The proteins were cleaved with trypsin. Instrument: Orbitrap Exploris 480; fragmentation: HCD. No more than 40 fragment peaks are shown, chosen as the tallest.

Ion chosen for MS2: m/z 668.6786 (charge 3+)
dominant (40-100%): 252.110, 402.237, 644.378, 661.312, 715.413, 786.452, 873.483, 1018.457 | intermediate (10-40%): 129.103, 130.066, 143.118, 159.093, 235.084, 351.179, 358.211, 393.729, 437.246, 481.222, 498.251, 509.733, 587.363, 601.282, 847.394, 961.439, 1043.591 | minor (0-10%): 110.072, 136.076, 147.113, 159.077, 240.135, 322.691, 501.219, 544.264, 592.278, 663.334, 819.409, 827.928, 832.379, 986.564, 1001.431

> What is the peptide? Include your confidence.
NHVFYWNGLSAAGGKPSAK
Match confidence: 99%

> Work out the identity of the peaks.
110.072 [immonium H]; 129.103 [y1-H2O]; 136.076 [immonium Y]; 147.113 [y1]; 159.077 [int(SA)]; 159.093 [immonium W]; 235.084 [b2-NH3]; 252.110 [b2]; 322.691 [y7^2]; 351.179 [b3]; 358.211 [y8^2]; 393.729 [y9^2]; 402.237 [y4]; 437.246 [y10^2]; 481.222 [b7^2]; 498.251 [b4]; 501.219 [b8-NH3^2]; 509.733 [b8^2]; 601.282 [b10-NH3^2]; 644.378 [y7]; 661.312 [b5]; 715.413 [y8]; 786.452 [y9]; 847.394 [b6]; 873.483 [y10]; 961.439 [b7]; 986.564 [y11]; 1001.431 [b8-NH3]; 1018.457 [b8]; 1043.591 [y12]

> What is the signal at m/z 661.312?
The ion observed at m/z 661.312 is b5. It represents the first 5 residues (NHVFY), charge 1+.

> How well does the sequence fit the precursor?
Theoretical m/z = 668.6744, thus error = +6.3 ppm.

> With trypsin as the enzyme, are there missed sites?
The peptide contains none.